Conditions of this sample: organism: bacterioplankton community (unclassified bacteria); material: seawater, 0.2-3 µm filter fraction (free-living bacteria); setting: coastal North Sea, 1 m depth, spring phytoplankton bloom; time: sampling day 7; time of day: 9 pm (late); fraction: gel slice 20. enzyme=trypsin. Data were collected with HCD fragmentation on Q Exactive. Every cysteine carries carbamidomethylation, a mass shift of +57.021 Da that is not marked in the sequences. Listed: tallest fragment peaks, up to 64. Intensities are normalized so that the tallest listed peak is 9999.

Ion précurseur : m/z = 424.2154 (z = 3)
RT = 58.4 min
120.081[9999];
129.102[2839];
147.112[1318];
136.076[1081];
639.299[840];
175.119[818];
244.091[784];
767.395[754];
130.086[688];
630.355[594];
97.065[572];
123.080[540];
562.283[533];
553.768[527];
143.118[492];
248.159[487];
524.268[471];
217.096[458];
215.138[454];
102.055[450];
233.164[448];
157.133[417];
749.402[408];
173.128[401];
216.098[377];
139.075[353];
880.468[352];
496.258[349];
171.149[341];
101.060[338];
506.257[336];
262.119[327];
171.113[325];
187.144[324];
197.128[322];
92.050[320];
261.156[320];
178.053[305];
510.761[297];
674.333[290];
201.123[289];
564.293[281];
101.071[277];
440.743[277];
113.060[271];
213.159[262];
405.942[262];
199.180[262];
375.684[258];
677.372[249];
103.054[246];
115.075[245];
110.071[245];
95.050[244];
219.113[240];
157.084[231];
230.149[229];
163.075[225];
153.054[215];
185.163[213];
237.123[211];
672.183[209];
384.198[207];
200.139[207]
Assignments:
147.11 y(1)+ +K
248.16 y(2)+ +T
524.27 y(4)+ +EF
639.30 y(5)+ +D
767.40 y(6)+ +K
384.20 y(6)++
880.47 y(7)+ +I
440.74 y(7)++
562.28 y(9)++ +NE
262.12 b(2)+ +FN
129.10 y(1)-H2O+
130.09 y(1)-NH3+
230.15 y(2)-H2O+
506.26 y(4)-H2O+
375.68 y(6)-NH3++
496.26 y(8)-H2O++
553.77 b(9)-H2O++
216.10 internal NE-CO
244.09 internal NE
102.06 imm. E
120.08 imm. F
Best hit: FNEIKDEFTK
Estimated confidence: 99%
Formula: C58H87N13O19; Theoretical neutral mass: 1269.6241 Da; Explained intensity: 60%; Backbone bonds with an ion: 8 of 9; Observed mass: 1269.624 Da; Order not fixed by the main ion series: E7-F8